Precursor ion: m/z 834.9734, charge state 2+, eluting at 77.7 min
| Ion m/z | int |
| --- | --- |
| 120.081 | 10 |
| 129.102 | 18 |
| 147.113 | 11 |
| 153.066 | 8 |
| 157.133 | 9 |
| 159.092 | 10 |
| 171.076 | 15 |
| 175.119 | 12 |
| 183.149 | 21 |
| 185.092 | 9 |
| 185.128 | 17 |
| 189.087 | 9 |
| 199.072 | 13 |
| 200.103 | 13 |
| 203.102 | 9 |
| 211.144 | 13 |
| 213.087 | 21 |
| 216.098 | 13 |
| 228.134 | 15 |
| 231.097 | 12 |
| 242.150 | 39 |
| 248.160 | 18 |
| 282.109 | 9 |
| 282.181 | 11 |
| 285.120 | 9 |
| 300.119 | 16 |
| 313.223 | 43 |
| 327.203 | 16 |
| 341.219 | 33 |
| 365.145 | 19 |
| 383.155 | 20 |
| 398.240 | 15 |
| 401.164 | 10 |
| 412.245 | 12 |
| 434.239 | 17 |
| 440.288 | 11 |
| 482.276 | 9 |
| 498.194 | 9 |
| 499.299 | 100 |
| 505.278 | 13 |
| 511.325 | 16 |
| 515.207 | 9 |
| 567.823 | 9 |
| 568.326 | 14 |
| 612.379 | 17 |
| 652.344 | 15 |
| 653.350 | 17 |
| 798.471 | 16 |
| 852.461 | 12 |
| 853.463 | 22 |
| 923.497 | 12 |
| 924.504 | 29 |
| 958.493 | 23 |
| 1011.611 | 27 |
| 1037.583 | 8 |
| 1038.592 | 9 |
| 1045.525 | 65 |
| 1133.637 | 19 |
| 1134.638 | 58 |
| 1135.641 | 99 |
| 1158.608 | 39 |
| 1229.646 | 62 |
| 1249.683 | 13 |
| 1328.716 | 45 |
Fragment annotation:
ion	m/z
y_1	175.119
y_4	499.299
y_5	612.379
y_7	958.493
y_8	1045.525
y_9	1158.608
y_10	1229.646
y_11	1328.716
b_2	185.128
b_3	242.150
b_4	341.219
b_5	440.288
b_6	511.325
y_4-NH3	482.276
b_9-H2O	853.463
b_12-H2O	1249.683
a_2	157.133
a_4	313.223
internal LP-CO	183.149
internal LP	211.144
internal LN	228.134
internal AGVV	327.203
immonium W	159.092
Potential peptides:
1. LAGVVALSC(+57.02)WLPLNR (confidence 90%)
Elemental formula: C76H125N21O19S | Theoretical neutral mass: 1667.9181 Da | Share of listed intensity explained: 48% | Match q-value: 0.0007 | Protein's organism: Psylliodes chrysocephalus | Residues the ladder does not order: L1-A2, C9-W10, P12-N14

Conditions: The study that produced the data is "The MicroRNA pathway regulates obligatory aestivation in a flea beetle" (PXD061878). The biological source of the sample is Psylliodes chrysocephalus. The sample: material: whole body, adult females (pool of 4). The digest was prepared with trypsin. The instrument was Q Exactive, and the fragmentation method was HCD.